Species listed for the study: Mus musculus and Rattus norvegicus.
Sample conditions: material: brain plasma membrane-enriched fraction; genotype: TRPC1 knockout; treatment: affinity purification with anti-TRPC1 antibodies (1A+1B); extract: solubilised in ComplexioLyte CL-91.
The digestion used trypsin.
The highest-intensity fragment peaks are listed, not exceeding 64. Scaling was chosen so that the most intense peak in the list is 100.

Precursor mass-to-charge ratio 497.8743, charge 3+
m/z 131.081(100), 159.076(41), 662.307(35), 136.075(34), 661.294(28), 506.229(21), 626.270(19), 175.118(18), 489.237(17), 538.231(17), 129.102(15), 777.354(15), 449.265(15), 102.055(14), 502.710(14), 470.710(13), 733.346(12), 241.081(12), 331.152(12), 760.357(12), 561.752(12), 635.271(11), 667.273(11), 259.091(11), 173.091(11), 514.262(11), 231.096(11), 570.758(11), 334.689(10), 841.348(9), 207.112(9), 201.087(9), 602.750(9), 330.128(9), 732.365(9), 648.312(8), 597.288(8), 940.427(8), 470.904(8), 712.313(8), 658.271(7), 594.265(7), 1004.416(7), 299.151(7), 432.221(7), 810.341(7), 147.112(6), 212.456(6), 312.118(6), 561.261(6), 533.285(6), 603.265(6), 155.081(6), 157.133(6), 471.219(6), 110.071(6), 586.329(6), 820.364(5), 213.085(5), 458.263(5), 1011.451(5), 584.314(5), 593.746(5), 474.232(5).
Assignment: SAEEAYEDM(+15.99)M(+15.99)RK [99%]
Mods: oxidation on M9 and oxidation on M10 | Chemical formula: C59H94N16O25S2 | Cleavages seen: 8 of 11 | Observed mass: 1490.601 Da | Residues whose order the peaks leave open: S1-A2, M9-R11
Assigned peaks: [(102.055, "Imm-E"), (129.102, "y1-H2O"), (131.081, "a2"), (136.075, "Imm-Y"), (147.112, "y1"), (159.076, "b2"), (299.151, "y4²⁺"), (312.118, "internal-AEE-H2O"), (330.128, "internal-AEE"), (470.710, "y7-CH4SO²⁺"), (471.219, "y7-CH4SO²⁺ isotope"), (502.710, "y7²⁺"), (506.229, "y8-CH4SO²⁺"), (533.285, "y4-CH4SO"), (538.231, "y8²⁺"), (570.758, "y9-CH4SO²⁺"), (593.746, "y9-H2O²⁺"), (597.288, "y4"), (602.750, "y9²⁺"), (635.271, "y10-CH4SO²⁺"), (648.312, "y5-CH4SO"), (658.271, "y10-H2O²⁺"), (667.273, "y10²⁺"), (712.313, "y5"), (777.354, "y6-CH4SO"), (841.348, "y6"), (940.427, "y7-CH4SO"), (1004.416, "y7"), (1011.451, "y8-CH4SO")]